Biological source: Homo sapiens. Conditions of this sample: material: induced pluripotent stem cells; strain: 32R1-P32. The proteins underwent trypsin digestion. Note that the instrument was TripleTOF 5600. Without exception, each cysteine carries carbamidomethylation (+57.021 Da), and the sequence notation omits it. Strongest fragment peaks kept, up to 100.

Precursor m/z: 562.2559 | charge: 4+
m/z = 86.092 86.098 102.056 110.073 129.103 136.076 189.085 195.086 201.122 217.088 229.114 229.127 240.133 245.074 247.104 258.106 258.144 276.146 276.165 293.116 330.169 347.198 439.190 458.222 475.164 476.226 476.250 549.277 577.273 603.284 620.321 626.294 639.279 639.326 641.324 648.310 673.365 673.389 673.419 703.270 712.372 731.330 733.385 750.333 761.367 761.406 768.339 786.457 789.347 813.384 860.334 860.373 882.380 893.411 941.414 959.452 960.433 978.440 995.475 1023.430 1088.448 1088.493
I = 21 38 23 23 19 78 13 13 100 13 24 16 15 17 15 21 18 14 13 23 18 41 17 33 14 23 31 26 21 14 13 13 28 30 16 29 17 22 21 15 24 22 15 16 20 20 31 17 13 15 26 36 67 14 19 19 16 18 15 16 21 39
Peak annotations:
ion	m/z
a2	201.122
imm Y	136.076
y7	882.380
y3	347.198
b9	1088.493
imm L/I	86.098
y4-H2O	458.222
y6	768.339
b2	229.114
imm E	102.056
y4	476.226
b12-NH3^2+	731.330
internal QE	258.106
y1-H2O	129.103
b8-H2O	941.414
b3	330.169
y8-NH3	978.440
y2-H2O	258.144
internal DE	245.074
y6-H2O	750.333
y8	995.475
b6	703.270
internal TDEE	475.164
Top candidate: DLTDEEKQEYLNEYEAEK
Match confidence: confident, 99%
Formula: C96H144N22O40
Theoretical neutral mass: 2244.9910 Da
Backbone bonds with an ion: 9 of 17
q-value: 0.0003
Protein: SWI/SNF-related matrix-associated actin-dependent regulator of chromatin subfamily E member 1 (SMARCE1, Q969G3)
Observed mass: 2244.994 Da